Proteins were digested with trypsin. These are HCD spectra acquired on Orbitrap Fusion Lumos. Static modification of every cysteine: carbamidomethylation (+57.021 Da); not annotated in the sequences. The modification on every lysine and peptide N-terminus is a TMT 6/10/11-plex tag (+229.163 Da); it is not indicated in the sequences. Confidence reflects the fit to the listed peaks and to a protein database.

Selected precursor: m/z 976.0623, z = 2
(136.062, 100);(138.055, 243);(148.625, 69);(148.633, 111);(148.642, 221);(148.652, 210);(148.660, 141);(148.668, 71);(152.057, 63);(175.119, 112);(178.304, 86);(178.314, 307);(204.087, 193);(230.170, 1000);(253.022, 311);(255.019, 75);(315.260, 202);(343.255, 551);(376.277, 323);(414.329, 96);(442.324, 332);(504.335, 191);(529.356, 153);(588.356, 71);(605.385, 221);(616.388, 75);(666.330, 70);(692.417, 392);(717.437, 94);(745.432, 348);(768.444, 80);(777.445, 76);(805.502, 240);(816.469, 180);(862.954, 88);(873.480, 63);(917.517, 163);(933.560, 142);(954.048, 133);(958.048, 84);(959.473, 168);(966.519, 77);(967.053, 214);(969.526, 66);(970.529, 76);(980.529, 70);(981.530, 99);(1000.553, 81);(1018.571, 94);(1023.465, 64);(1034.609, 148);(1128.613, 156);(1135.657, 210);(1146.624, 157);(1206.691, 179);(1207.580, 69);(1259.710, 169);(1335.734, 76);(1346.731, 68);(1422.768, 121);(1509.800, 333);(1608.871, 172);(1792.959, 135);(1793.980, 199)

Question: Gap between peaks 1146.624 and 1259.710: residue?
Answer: For a gap of 113.086, the match is leucine or isoleucine (L/I), with residue mass 113.084.

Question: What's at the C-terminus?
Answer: It is lysine (K).

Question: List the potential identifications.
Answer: LVSSEATTQLSTQK
Estimated probability: 0.99

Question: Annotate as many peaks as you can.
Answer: 230.170 tag ion, 343.255 b1, 692.417 y4, 745.432 b5, 1509.800 y12, 442.324 b2, 376.277 y1, 805.502 y5, 605.385 y3, 967.053 prec-H2O++, 1135.657 y8, 315.260 a1, 504.335 y2, 816.469 b6, 1206.691 y9, 1608.871 y13, 1259.710 b10, 917.517 b7, 1146.624 b9, 1128.613 b9-H2O, 529.356 b3, 1034.609 y7, 933.560 y6, 1422.768 y11, 414.329 a2, 1018.571 b8, 717.437 a5, 1000.553 b8-H2O, 1335.734 y10, 616.388 b4, 588.356 y3-NH3, 1346.731 b11

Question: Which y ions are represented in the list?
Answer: y1, y2, y3, y4, y5, y6, y7, y8, y9, y10, y11, y12 and y13.

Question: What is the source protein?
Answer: Uncharacterized protein T2E22.5 (T2E22.5, Q9C7B4), residues 460 to 473 (not unique: other genes encoding it, 4).

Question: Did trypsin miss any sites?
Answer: Zero.

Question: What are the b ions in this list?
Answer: b1, b2, b3, b4, b5, b6, b7, b8, b9, b10 and b11.